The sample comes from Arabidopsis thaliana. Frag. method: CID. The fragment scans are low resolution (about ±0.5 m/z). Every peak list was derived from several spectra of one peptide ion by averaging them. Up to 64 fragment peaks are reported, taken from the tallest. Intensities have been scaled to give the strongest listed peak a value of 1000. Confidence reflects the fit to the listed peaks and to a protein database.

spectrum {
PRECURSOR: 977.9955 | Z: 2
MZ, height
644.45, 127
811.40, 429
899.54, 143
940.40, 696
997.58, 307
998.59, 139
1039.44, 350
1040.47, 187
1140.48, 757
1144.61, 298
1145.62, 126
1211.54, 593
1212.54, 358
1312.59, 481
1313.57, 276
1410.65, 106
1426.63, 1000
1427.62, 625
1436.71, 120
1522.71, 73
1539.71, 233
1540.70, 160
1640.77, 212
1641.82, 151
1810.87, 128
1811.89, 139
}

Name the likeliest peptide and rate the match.
1) [iTRAQ4plex]-GITINTATVEYETENR - 99%

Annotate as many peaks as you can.
811.40 [y6] | 899.54 [b8-NH3] | 940.40 [y7] | 997.58 [b9-H2O] | 1039.44 [y8] | 1040.47 [y8 13C] | 1140.48 [y9] | 1144.61 [b10] | 1145.62 [b10 13C] | 1211.54 [y10] | 1212.54 [y10 13C] | 1312.59 [y11] | 1313.57 [y11 13C] | 1426.63 [y12] | 1427.62 [y12 13C] | 1436.71 [b12] | 1522.71 [y13-NH3] | 1539.71 [y13] | 1540.70 [y13 13C] | 1640.77 [y14] | 1641.82 [y14 13C]

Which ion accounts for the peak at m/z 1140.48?
Identity of m/z 1140.48: y9 - the last 9 residues (TVEYETENR), charge 1+.